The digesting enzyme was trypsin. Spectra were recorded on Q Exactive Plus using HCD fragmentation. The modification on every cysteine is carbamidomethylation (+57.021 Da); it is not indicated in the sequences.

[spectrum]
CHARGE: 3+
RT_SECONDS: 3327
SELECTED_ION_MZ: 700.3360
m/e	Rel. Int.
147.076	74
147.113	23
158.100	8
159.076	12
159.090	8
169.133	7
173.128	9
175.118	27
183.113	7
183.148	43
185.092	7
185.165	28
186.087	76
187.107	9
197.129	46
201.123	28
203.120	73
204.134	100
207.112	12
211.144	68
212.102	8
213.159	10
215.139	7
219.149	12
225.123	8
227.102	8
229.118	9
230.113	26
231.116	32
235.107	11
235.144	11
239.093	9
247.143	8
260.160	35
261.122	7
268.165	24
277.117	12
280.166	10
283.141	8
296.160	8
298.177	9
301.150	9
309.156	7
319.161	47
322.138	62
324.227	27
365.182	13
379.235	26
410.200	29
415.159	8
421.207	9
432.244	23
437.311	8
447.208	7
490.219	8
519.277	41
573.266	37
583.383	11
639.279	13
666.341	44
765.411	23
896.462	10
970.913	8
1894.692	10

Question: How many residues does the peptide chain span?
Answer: 20 residues long.

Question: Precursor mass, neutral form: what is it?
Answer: M = (m/z − 1.00728) × 3 = 2097.986 Da.

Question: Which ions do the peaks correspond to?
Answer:
147.11 → y1+
204.13 → y2+
319.16 → y3+
432.24 → y4+
519.28 → y5+
666.34 → y6+
765.41 → y7+
896.46 → y8+
225.12 → b2+
296.16 → b3+
410.20 → b4+
573.27 → b5+
187.11 → y2-NH3+
301.15 → y3-H2O+
207.11 → b2-H2O+
197.13 → a2+
268.17 → a3+

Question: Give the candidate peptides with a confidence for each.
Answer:
1. [-17.0265]-QLANYTQMGGGVMVFSLDGK (confident, 99%)

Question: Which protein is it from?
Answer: PQQ-dependent dehydrogenase, methanol/ethanol family (F7D13_08115, A0ABX6EHT5, Methylocystis rosea), residues 591 to 610; the same sequence is also encoded elsewhere (other genes: 1).